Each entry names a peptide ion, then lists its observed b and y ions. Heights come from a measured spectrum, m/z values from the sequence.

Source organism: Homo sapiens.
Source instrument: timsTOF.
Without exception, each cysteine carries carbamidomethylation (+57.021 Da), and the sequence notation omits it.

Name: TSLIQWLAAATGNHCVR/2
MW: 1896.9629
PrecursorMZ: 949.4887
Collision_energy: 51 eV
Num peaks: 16
302.1711 999 b3
415.2551 634 b4
434.2180 389 y3
543.3137 634 b5
571.2769 634 y4
685.3198 206 y5
729.3930 801 b6
742.3413 848 y6
842.4771 190 b7
843.3890 769 y7
913.5142 468 b8
914.4261 507 y8
985.4632 444 y9
1056.5004 341 y10
1169.5844 864 y11
1355.6637 420 y12

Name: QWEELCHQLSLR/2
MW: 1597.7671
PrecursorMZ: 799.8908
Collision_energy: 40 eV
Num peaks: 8
288.2030 380 y2
315.1452 320 b2
375.2350 999 y3
488.3191 974 y4
573.2303 215 b4
616.3777 555 y5
753.4366 539 y6
983.4040 295 b7

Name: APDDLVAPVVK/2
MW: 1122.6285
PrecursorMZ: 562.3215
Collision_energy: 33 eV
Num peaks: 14
246.1812 317 y2
399.1510 704 b4
442.3024 616 y4
512.2351 119 b5
513.3395 999 y5
611.3035 449 b6
612.4079 167 y6
682.3406 88 b7
725.4920 321 y7
840.5189 326 y8
878.4618 185 b9
955.5459 176 y9
977.5302 198 b10
1052.5986 224 y10

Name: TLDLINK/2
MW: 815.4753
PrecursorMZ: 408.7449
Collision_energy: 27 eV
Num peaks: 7
215.1390 532 b2
261.1557 354 y2
330.1660 548 b3
374.2398 999 y3
487.3239 660 y4
602.3508 854 y5
715.4349 322 y6

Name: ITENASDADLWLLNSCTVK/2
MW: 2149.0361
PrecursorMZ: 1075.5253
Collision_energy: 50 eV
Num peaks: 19
344.1816 444 b3
347.2289 562 y3
458.2245 296 b4
507.2596 525 y4
529.2617 799 b5
594.2916 999 y5
616.2937 252 b6
708.3345 621 y6
731.3206 577 b7
802.3577 414 b8
821.4186 577 y7
917.3847 481 b9
934.5026 466 y8
1030.4688 503 b10
1120.5819 385 y9
1216.5481 141 b11
1233.6660 511 y10
1329.6321 237 b12
1348.6930 363 y11

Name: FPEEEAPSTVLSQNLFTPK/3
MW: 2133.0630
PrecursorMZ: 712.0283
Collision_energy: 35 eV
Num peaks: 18
244.1656 576 y2
345.2133 588 y3
374.1711 424 b3
467.7533 715 y8++
492.2816 398 y4
503.2137 266 b4
605.3657 190 y5
632.2562 367 b5
703.2933 999 b6
716.3958 531 y13++
719.4086 171 y6
800.3461 436 b7
847.4672 215 y7
887.3781 329 b8
934.4993 152 y8
988.4258 272 b9
1047.5834 57 y9
1087.4943 120 b10

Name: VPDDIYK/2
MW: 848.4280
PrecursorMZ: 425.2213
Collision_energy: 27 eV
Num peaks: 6
310.1761 319 y2
423.2602 410 y3
427.1823 670 b4
538.2872 561 y4
653.3141 902 y5
750.3668 999 y6

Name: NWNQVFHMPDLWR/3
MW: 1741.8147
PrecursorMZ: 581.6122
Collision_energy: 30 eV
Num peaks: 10
343.6847 999 y5++
474.2823 723 y3
477.7343 987 y7++
600.8028 632 y9++
686.3621 402 y5
721.8535 539 y11++
789.3679 712 b6
817.4025 574 y6
954.4614 632 y7
1200.5983 666 y9

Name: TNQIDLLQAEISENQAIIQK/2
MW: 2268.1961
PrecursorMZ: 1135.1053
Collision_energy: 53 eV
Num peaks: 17
344.1565 904 b3
388.2554 594 y3
457.2405 999 b4
501.3395 959 y4
572.2675 783 b5
572.3766 688 y5
685.3515 175 b6
798.4356 135 b7
814.4781 351 y7
926.4942 904 b8
943.5208 270 y8
997.5313 419 b9
1030.5527 756 y9
1143.6368 270 y10
1272.6794 932 y11
1343.7166 675 y12
1471.7751 405 y13

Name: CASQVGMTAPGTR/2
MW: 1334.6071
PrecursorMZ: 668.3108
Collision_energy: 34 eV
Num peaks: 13
232.0750 210 b2
319.1071 319 b3
430.2408 470 y4
447.1656 319 b4
501.2780 243 y5
546.2341 411 b5
602.3256 231 y6
603.2555 231 b6
733.3661 185 y7
790.3876 999 y8
889.4560 466 y9
1017.5146 458 y10
1104.5466 332 y11